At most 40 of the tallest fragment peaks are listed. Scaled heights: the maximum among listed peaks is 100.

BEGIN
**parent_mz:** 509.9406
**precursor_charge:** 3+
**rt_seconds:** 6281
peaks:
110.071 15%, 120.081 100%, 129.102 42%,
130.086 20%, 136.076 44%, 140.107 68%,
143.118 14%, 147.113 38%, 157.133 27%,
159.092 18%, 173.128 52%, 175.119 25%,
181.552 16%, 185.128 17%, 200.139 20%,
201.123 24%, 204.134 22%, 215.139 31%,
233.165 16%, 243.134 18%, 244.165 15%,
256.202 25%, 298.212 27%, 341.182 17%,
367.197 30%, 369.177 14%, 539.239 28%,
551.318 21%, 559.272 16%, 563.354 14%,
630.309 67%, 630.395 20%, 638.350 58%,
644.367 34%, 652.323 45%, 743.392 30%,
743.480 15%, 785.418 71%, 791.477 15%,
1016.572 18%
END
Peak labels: 120.081: imm F; 785.418: y6; 630.309: b6; 638.350: y5; 136.076: imm Y; 129.102: y1-H2O; 147.113: y1; 743.392: b7; 367.197: y3; 157.133: internal-AI-CO; 204.134: y2; 551.318: y4; 130.086: y1-NH3; 185.128: internal-AI; 559.272: b5
Top candidate: KSDVEAIFSK[Propionyl]YGK (0.90)
Molecular formula: C70H110N16O22 | Monoisotopic mass: 1526.7981 Da | Share of listed intensity explained: 50% | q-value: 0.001 | Neutral mass: 1526.800 Da

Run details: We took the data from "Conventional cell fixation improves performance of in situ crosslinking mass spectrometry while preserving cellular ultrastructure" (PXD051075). Organisms in this study: Escherichia coli and Homo sapiens. Recorded for this sample: strain: A549; material: cells; treatment: no fixation; dose: 1 mM labeling reagent; time: 30 min labeling; medium: Ham's F-12K with 10% FBS. Peptides were generated by digestion with trypsin. Recorded with HCD fragmentation (instrument: Orbitrap Eclipse).